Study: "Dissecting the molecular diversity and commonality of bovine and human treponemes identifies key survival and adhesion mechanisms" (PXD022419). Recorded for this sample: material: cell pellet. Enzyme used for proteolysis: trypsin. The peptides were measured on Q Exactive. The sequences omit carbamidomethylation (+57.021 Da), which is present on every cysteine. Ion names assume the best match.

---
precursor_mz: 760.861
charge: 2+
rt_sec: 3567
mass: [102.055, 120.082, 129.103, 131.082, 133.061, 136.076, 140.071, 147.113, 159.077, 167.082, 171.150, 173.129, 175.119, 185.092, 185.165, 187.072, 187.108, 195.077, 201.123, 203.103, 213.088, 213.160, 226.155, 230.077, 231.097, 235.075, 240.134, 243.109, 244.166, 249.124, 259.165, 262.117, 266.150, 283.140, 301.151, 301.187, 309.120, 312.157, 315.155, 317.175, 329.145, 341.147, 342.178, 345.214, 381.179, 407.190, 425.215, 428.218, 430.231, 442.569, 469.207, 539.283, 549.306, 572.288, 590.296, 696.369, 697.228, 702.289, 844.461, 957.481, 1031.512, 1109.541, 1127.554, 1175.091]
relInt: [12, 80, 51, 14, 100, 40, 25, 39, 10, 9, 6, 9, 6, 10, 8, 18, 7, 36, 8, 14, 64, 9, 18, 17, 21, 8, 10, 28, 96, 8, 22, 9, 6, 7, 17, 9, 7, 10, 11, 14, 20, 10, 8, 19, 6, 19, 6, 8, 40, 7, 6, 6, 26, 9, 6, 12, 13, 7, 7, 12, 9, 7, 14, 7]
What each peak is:
y1+ +K 147.113
y2+ +P 244.166
y3+ +T 345.214
y5+ +GF 549.306
y6+ +F 696.369
y8+ +NF 957.481
b2+ +ET 231.097
y1-H2O+ 129.103
y2-H2O+ 226.155
y10-CH4SO+ 1127.554
b2-H2O+ 213.088
b3-H2O+ 312.157
a1+ 102.055
a2+ 203.103
Imm-F 120.082
Best match: ETVSM[Oxidation]NFFGFTPK (secure)
Modifications: oxidation on M5
Chemical formula: C70H101N15O21S
Theoretical neutral mass: 1519.7017 Da
Share of listed intensity explained: 42%
Neutral mass: 1519.707 Da
Order taken from the database: E1-T2, V3-M5, N6-F7, G9-F10